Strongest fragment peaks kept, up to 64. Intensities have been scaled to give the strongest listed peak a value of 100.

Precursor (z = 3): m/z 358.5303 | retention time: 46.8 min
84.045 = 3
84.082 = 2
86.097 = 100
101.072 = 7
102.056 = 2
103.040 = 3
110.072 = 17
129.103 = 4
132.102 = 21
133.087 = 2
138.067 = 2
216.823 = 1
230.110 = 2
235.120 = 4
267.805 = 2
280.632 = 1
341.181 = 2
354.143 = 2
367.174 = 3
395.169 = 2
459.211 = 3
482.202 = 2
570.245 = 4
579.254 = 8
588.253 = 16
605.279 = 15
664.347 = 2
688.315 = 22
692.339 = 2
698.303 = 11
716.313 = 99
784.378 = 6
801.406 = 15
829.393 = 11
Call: HPSHEQIIL, secure
Modified residues: none | Molecular formula: C48H76N14O14 | Calculated mass: 1072.5665 Da | Error: +2.3 ppm | Matched intensity: 89% | Cleavages seen: 6 of 8 | Taxon: Homo sapiens | Measured neutral mass: 1072.569 Da | Order taken from the database: H1-P2, S3-H4
Fragment ions:
84.045 = 3 "imm(E-H2O)"
84.082 = 2 "none"
86.097 = 100 "imm(L/I)"
101.072 = 7 "imm(Q)"
102.056 = 2 "imm(E)"
103.040 = 3 "none"
110.072 = 17 "imm(H)"
129.103 = 4 "none"
132.102 = 21 "y1+"
133.087 = 2 "none"
138.067 = 2 "none"
216.823 = 1 "none"
230.110 = 2 "b4++"
235.120 = 4 "b2+"
267.805 = 2 "none"
280.632 = 1 "none"
341.181 = 2 "none"
354.143 = 2 "internal SHE"
367.174 = 3 "none"
395.169 = 2 "internal HEQ"
459.211 = 3 "b4+"
482.202 = 2 "internal SHEQ"
570.245 = 4 "b5-H2O+"
579.254 = 8 "internal PSHEQ"
588.253 = 16 "b5+"
605.279 = 15 "none"
664.347 = 2 "none"
688.315 = 22 "a6+"
692.339 = 2 "internal PSHEQI"
698.303 = 11 "b6-H2O+"
716.313 = 99 "b6+"
784.378 = 6 "none"
801.406 = 15 "a7+"
829.393 = 11 "b7+"

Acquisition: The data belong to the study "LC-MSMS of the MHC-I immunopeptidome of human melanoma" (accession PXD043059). The sample was sourced from Homo sapiens. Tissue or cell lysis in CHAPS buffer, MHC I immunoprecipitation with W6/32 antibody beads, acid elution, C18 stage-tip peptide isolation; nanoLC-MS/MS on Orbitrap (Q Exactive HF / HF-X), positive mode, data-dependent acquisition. Sample conditions: extract: MHC class I immunoprecipitated peptides. The peptides were analyzed without enzymatic digestion.